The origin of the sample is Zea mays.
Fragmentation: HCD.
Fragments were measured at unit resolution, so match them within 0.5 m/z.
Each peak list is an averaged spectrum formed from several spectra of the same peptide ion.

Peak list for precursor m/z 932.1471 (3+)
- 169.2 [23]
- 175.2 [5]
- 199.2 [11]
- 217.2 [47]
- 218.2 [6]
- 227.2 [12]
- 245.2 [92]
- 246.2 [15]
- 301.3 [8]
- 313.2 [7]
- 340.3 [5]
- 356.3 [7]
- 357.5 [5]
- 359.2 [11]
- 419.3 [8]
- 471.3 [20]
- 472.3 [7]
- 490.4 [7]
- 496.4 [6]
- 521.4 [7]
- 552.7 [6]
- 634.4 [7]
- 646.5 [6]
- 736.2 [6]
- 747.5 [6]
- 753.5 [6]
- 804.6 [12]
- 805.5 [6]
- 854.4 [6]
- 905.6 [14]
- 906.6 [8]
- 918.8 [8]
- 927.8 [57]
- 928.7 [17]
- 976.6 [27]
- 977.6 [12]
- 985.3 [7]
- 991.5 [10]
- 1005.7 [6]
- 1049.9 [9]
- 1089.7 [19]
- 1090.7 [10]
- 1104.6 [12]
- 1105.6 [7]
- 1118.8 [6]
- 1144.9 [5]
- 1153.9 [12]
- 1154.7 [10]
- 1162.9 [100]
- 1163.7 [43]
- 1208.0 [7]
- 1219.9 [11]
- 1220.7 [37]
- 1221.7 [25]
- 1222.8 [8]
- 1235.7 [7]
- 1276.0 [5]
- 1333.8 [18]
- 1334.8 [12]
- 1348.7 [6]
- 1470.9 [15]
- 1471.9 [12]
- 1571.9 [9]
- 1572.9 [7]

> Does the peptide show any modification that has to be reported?
The answer is no.

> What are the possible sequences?
IMLLPEEDPNATHIMIATGTGVAPFR (high, 99%)

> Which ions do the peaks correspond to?
1162.9 [y22++] | 245.2 [b2] | 927.8 [y18++] | 217.2 [a2] | 1220.7 [y12] | 976.6 [y10] | 1221.7 [y12 M+1] | 471.3 [b4 or b8++] | 1089.7 [y11] | 1333.8 [y13] | 1470.9 [y14] | 905.6 [y9] | 804.6 [y8] | 1471.9 [y14 M+1] | 1334.8 [y13 M+1] | 227.2 [b2-H2O] | 977.6 [y10 M+1] | 1090.7 [y11 M+1] | 1049.9 [y20++] | 1571.9 [y15] | 419.3 [y3] | 906.6 [y9 M+1] | 1572.9 [y15 M+1] | 985.3 [y19++] | 490.4 [y4] | 747.5 [y7] | 646.5 [y6] | 736.2 [y14++] | 805.5 [y8 M+1] | 1276.0 [y24++] | 340.3 [b3-H2O] | 175.2 [y1]

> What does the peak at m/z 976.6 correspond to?
The signal at m/z 976.6 is annotated y10: the last 10 residues (ATGTGVAPFR), charge 1+.

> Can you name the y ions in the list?
y1, y3, y4, y6, y7, y8, y9, y10, y11, y12, y13, y14, y15, y18, y19, y20, y22 and y24.